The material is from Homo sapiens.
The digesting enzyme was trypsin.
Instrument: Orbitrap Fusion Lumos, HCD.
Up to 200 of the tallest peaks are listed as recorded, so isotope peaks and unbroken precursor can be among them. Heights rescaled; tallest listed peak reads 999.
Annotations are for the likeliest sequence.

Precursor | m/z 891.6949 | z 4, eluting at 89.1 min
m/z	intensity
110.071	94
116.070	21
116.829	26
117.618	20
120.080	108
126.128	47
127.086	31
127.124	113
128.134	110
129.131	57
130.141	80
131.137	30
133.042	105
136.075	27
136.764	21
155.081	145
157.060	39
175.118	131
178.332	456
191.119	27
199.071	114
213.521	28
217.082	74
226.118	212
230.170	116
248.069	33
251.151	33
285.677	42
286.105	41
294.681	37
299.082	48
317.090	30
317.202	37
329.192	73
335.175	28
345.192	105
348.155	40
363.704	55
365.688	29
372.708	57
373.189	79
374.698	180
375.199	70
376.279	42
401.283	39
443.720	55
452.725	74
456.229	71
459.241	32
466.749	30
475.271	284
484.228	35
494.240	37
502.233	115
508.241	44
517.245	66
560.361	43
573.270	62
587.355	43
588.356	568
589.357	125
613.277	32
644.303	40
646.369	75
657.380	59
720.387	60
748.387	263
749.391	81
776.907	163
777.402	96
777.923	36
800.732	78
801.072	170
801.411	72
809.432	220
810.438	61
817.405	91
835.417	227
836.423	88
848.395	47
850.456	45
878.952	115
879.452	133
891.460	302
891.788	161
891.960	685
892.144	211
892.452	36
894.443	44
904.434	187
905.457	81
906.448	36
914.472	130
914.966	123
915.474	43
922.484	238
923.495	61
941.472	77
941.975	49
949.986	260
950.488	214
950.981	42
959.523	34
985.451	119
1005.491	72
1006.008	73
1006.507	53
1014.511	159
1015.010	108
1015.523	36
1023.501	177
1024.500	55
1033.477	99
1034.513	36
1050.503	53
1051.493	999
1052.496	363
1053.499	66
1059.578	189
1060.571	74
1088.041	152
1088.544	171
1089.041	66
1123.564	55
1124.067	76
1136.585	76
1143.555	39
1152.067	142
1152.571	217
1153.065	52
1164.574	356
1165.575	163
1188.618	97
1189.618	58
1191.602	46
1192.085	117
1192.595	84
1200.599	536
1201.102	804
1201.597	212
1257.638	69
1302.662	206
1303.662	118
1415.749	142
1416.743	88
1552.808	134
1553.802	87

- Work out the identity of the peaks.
  175.118 is y1, 401.283 is y3, 646.369 is y5, 809.432 is y6, 1059.578 is y8, 1188.618 is y9, 1302.662 is y10, 1415.749 is y11, 1552.808 is y12, 776.907 is y12++, 878.952 is y14++, 914.472 is y15++, 949.986 is y16++, 1014.511 is y17++, 1088.041 is y18++, 1123.564 is y19++, 1152.067 is y20++, 1200.599 is y21++, 800.732 is y21+++, 317.202 is b1, 475.271 is b3, 588.356 is b4, 748.387 is b5, 835.417 is b6, 1051.493 is b8, 1164.574 is b9, 905.457 is y15-H2O++, 941.472 is y16-NH3++, 1143.555 is y20-NH3++, 1191.602 is y21-H2O++, 1192.085 is y21-NH3++, 817.405 is b6-H2O, 904.434 is b7-H2O, 1033.477 is b8-H2O, 560.361 is a4, 720.387 is a5, 1023.501 is a8, 1136.585 is a9, 127.086 is internal-PG-CO, 155.081 is internal-PG, 199.071 is internal-SE-H2O, 217.082 is internal-SE, 226.118 is internal-PGA, 248.069 is internal-C[+57.0215]S, 251.151 is internal-HL, 348.155 is internal-AFE, 373.189 is internal-PGAF, 502.233 is internal-PGAFE, 573.270 is internal-PGAFEA, 110.071 is imm H, 120.080 is imm F, 133.042 is imm C(cam), 136.075 is imm Y, 230.170 is intact tag, 126.128 is reporter, 127.124 is reporter, 128.134 is reporter, 129.131 is reporter, 130.141 is reporter, 131.137 is reporter, 589.357 is b4 isotope, 749.391 is b5 isotope, 777.402 is y12++ isotope, 801.072 is y21+++ isotope, 801.411 is y21+++ 2nd isotope, 810.438 is y6 isotope, 836.423 is b6 isotope, 879.452 is y14++ isotope, 914.966 is y15++ isotope, 915.474 is y15++ 2nd isotope, 941.975 is y16-NH3++ isotope, 950.488 is y16++ isotope, 1015.010 is y17++ isotope, 1024.500 is a8 isotope, 1052.496 is b8 isotope, 1053.499 is b8 2nd isotope, 1088.544 is y18++ isotope, 1089.041 is y18++ 2nd isotope, 1124.067 is y19++ isotope, 1152.571 is y20++ isotope, 1153.065 is y20++ 2nd isotope, 1165.575 is b9 isotope, 1189.618 is y9 isotope, 1192.595 is y21-NH3++ isotope, 1201.102 is y21++ isotope, 1201.597 is y21++ 2nd isotope, 1303.662 is y10 isotope, 1416.743 is y11 isotope, 1553.802 is y12 isotope

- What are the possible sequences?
  [+229.1629]-SGTIC[+57.0215]SSELPGAFEAAGFHLNEHLYNMIIR
Estimated probability: 0.99
Alternative assignments: none

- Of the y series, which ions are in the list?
  y1, y3, y5, y6, y8, y9, y10, y11, y12, y14, y15, y16, y17, y18, y19, y20 and y21.

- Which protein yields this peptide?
  Calpain small subunit 1 (CAPNS1, P04632), residues 186 to 215.